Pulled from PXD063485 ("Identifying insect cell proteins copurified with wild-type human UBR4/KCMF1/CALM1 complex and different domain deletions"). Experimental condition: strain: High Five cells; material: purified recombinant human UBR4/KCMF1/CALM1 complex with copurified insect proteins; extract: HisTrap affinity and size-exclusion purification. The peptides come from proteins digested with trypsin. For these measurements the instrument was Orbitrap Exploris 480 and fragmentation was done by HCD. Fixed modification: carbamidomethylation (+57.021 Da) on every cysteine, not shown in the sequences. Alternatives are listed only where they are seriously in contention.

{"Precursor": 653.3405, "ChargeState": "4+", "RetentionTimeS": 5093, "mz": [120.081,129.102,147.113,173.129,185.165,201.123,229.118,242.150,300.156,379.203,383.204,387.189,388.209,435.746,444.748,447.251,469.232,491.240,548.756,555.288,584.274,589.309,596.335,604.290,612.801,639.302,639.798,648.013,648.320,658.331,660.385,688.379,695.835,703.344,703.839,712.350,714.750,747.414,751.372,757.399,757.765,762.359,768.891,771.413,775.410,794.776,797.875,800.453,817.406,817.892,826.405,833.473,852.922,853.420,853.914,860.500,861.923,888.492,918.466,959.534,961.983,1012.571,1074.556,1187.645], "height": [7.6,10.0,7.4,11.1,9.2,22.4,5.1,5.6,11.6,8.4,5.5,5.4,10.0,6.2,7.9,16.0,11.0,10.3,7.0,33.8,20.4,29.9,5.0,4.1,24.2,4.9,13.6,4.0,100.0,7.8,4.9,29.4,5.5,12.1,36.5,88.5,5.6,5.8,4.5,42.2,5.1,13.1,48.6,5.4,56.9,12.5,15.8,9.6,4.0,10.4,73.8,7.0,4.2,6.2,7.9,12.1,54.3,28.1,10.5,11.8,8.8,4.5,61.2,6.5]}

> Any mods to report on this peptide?
No reportable modification.

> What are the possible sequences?
  GRVFEVSLADLQADTDAERSFRK (99%)

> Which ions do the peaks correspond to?
147.11 [y1], 447.25 [y7 2+], 555.29 [y9 2+], 612.80 [y10 2+], 648.32 [y11 2+], 712.35 [y12 2+], 768.89 [y13 2+], 826.41 [y14 2+], 861.92 [y15 2+], 918.47 [y16 2+], 961.98 [y17 2+], 589.31 [b5], 688.38 [b6], 775.41 [b7], 388.21 [b7 2+], 888.49 [b8], 444.75 [b8 2+], 959.53 [b9], 1074.56 [b10], 1187.65 [b11], 129.10 [y1-H2O], 604.29 [y10-NH3 2+], 703.34 [y12-H2O 2+], 703.84 [y12-NH3 2+], 817.41 [y14-H2O 2+], 817.89 [y14-NH3 2+], 852.92 [y15-H2O 2+], 757.40 [b7-H2O], 379.20 [b7-H2O 2+], 435.75 [b8-H2O 2+], 660.39 [a6], 747.41 [a7], 860.50 [a8], 173.13 [int SL-CO], 201.12 [int SL], 229.12 [int EV], 242.15 [int LQ], 300.16 [int LAD], 387.19 [int SLAD], 120.08 [imm. F], 853.42 [y15-H2O 2+ iso1]

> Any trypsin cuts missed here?
3 left uncut: after R2, R19 and R22.

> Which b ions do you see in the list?
b5, b6, b7, b8, b9, b10 and b11.

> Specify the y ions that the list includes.
y1, y7, y9, y10, y11, y12, y13, y14, y15, y16 and y17.